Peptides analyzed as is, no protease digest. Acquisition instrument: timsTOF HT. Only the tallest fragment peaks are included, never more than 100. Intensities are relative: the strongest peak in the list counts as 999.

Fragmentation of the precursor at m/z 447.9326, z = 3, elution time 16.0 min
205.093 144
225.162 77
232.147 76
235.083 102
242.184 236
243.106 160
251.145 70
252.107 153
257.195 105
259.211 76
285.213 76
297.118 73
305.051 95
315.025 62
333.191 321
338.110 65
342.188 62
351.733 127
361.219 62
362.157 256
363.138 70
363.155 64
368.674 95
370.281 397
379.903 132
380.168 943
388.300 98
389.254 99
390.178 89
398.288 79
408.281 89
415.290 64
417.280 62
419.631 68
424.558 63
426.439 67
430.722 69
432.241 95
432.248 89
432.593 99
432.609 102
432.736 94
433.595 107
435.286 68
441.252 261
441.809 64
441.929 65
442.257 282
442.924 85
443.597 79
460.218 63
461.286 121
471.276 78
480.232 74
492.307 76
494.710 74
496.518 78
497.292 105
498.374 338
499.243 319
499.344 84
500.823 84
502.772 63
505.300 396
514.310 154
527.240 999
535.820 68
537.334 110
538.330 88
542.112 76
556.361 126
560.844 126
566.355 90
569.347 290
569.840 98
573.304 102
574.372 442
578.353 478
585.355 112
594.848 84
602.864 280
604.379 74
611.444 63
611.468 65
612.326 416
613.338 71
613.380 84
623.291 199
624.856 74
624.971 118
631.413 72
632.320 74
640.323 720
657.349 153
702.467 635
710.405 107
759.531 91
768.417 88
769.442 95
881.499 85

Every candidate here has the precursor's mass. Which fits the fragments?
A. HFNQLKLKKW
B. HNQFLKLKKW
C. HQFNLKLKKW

B

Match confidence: secure, 99%
Peak annotations: y1 205.093; b2-17 235.083; b2 252.107; KK internal 257.195; y2 333.191; y5^2 351.733; b3-18 362.157; b3-17 363.138; KLK internal 370.281; b3 380.168; FLK internal 389.254; NQF internal 390.178; y6^2 408.281; b7-18^2 432.248; b7-17^2 432.736; b7^2 441.252; p-18^3 441.929; p-17^3 442.257; y3 461.286; KLKK internal 498.374; a4 499.243; b8^2 505.300; b4 527.240; y8-17^2 537.334; y4-18 556.361; b9^2 569.347; y4 574.372; y9^2 602.864; a5 612.326; b5-17 623.291; b5 640.323; y5 702.467; b6 768.417; b7 881.499